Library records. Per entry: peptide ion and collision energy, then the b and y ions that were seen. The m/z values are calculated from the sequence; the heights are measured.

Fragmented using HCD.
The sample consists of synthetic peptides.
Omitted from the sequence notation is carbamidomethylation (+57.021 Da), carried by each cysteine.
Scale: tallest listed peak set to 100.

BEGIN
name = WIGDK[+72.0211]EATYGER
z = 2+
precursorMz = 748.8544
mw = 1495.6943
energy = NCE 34
1197.538,100 (y10+)
175.119,35 (y1+)
1025.490,28 (y8+)
825.374,21 (y7+)
696.331,19 (y6+)
1140.517,11 (y9+)
625.294,6 (y5+)
524.246,6 (y4+)
361.183,6 (y3+)
1310.622,6 (y11+)
487.235,4 (b8++)
END

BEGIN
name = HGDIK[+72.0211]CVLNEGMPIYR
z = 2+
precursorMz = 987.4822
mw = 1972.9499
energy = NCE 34
310.115,100 (b3+)
979.467,84 (y8+)
175.119,74 (y1+)
195.088,69 (b2+)
1109.541,53 (b9+)
423.199,49 (b4+)
1092.551,44 (y9+)
548.319,43 (y4+)
623.315,35 (b5+)
736.381,32 (y6+)
865.424,28 (y7+)
1191.619,20 (y10+)
338.182,20 (y2+)
END

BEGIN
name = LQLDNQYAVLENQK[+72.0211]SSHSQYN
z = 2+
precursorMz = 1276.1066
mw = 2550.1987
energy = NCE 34
242.150,100 (b2+)
822.338,47 (y7+)
1506.682,41 (y12+)
1393.598,37 (y11+)
1676.787,35 (y14+)
1264.555,34 (y10+)
648.274,30 (y5+)
1605.750,27 (y13+)
1022.454,24 (y8+)
735.306,19 (y6+)
END

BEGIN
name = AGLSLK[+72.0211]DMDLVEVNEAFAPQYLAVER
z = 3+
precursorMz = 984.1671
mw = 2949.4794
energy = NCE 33
975.526,100 (y8+)
1193.631,41 (y10+)
1046.563,37 (y9+)
1116.561,17 (b10+)
1264.668,15 (y11+)
488.267,13 (y8++)
750.414,13 (y6+)
1003.477,12 (b9+)
1344.672,12 (b12+)
175.119,11 (y1+)
474.267,10 (y4+)
1215.629,9 (b11+)
1507.754,8 (y13+)
587.351,7 (y5+)
1393.711,6 (y12+)
878.473,6 (y7+)
843.916,5 (b15++)
608.318,5 (b11++)
642.382,5 (b6+)
304.162,5 (y2+)
888.450,5 (b8+)
442.266,4 (b5+)
403.230,4 (y3+)
329.182,4 (b4+)
242.150,4 (b3+)
672.839,3 (b12++)
757.409,3 (b7+)
1443.740,2 (b13+)
1097.546,2 (y19++)
523.785,2 (y9++)
558.784,2 (b10++)
END

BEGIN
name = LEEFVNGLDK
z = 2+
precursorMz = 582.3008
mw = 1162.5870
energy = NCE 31
243.134,100 (b2+)
921.468,88 (y8+)
546.288,59 (y5+)
792.425,42 (y7+)
147.113,29 (y1+)
432.245,28 (y4+)
1050.510,24 (y9+)
372.177,23 (b3+)
645.357,22 (y6+)
262.140,21 (y2+)
519.245,9 (b4+)
396.716,8 (y7++)
375.224,7 (y3+)
789.378,5 (b7+)
618.313,2 (b5+)
END

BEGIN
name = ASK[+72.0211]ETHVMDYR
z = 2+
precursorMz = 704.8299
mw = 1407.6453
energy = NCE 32
338.182,100 (y2+)
175.119,19 (y1+)
1050.467,17 (y8+)
921.425,16 (y7+)
584.250,15 (y4+)
820.377,15 (y6+)
1071.478,15 (b9+)
683.318,14 (y5+)
669.311,9 (y10++)
825.410,9 (b7+)
625.795,8 (y9++)
726.342,8 (b6+)
359.193,7 (b3+)
159.076,6 (b2+)
453.209,5 (y3+)
488.235,4 (b4+)
410.692,3 (y6++)
589.283,3 (b5+)
461.216,2 (y7++)
956.451,2 (b8+)
525.737,1 (y8++)
295.145,1 (b5++)
536.242,1 (b9++)
1234.541,1 (b10+)
1250.583,1 (y9+)
1337.615,1 (y10+)
END

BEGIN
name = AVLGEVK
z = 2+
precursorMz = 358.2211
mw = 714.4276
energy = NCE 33
545.329,100 (y5+)
246.181,97 (y2+)
171.113,96 (b2+)
432.245,76 (y4+)
147.113,57 (y1+)
375.224,7 (y3+)
644.398,6 (y6+)
273.168,2 (y5++)
284.197,1 (b3+)
341.218,1 (b4+)
END

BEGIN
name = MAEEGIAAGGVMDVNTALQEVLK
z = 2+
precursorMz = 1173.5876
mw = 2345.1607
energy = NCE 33
1015.578,100 (y9+)
729.451,75 (y6+)
147.113,63 (y1+)
616.366,61 (y5+)
260.197,54 (y2+)
901.535,51 (y8+)
1229.674,51 (y11+)
488.308,50 (y4+)
800.488,41 (y7+)
1114.647,37 (y10+)
359.265,30 (y3+)
END

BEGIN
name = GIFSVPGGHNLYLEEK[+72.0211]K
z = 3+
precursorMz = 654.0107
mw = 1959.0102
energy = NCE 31
728.875,100 (y12++)
171.113,38 (b2+)
147.113,27 (y1+)
347.229,26 (y2+)
881.461,16 (y6+)
778.409,13 (y13++)
718.398,10 (y5+)
318.181,9 (b3+)
994.546,8 (y7+)
1108.589,8 (y8+)
605.314,8 (y4+)
476.271,8 (y3+)
680.349,6 (y11++)
405.213,5 (b4+)
807.402,5 (b15++)
895.460,4 (y15++)
852.436,4 (b9+)
821.925,4 (y14++)
1456.743,3 (y12+)
623.327,2 (y9++)
1359.690,2 (y11+)
554.798,1 (y8++)
651.838,1 (y10++)
658.356,1 (b7+)
504.282,1 (b5+)
END

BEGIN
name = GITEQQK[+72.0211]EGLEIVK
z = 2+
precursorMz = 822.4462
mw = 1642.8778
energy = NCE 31
787.456,100 (y7+)
987.572,92 (y8+)
658.413,90 (y6+)
147.113,78 (y1+)
246.181,75 (y2+)
171.113,74 (b2+)
272.160,52 (b3+)
1115.631,50 (y9+)
359.265,47 (y3+)
488.308,46 (y4+)
1243.689,34 (y10+)
1372.732,20 (y11+)
401.203,19 (b4+)
622.348,16 (y10++)
529.262,15 (b5+)
601.392,13 (y5+)
1473.780,12 (y12+)
857.436,10 (b7+)
494.290,9 (y8++)
657.320,8 (b6+)
737.393,8 (y12++)
558.319,7 (y9++)
1285.627,5 (b11+)
1043.500,4 (b9+)
522.254,2 (b9++)
1156.584,1 (b10+)
793.935,1 (y13++)
686.870,1 (y11++)
1398.711,1 (b12+)
578.796,1 (b10++)
1497.780,1 (b13+)
END